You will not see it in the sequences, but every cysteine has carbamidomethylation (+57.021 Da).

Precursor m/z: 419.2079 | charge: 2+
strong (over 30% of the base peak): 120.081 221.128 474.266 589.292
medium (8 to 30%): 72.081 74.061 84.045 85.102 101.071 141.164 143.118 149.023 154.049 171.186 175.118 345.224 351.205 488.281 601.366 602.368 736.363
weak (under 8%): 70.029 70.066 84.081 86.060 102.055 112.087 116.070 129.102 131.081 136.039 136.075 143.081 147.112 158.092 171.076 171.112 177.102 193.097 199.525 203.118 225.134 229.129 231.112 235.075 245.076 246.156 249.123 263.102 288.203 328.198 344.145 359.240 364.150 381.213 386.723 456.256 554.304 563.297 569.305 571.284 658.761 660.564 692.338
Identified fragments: 72.081 (imm. V); 74.061 (a1); 84.045 (imm. E-H2O); 102.055 (imm. E); 112.087 (imm. R-NH3); 120.081 (imm. F); 143.118 (internal-VA-CO); 158.092 (y1-NH3); 171.112 (internal-VA); 175.118 (y1); 221.128 (a2); 229.129 (y2-NH3); 231.112 (b2-H2O); 245.076 (internal-DE); 246.156 (y2); 249.123 (b2); 263.102 (internal-FD); 328.198 (y3-NH3); 344.145 (internal-DEV); 345.224 (y3); 364.150 (b3); 456.256 (y4-H2O); 474.266 (y4); 571.284 (y5-H2O); 589.292 (y5); 736.363 (y6)
Leading candidate: TFDEVAR (99%)
Calculated mass: 836.4028 Da
Precursor mass error: -1.9 ppm
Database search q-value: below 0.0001
Protein: Glucose transport protein (GTP1, Q26579)
Residues: 464-470
Species: Schistosoma mansoni
Stretches of unproven order: none

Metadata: Origin (species): Schistosoma mansoni. Conditions of this sample: material: esophageal fragment of adult worm; time: adult, 45 days after mouse infection. Enzymatic digestion was performed using trypsin. Data acquired on Q Exactive HF.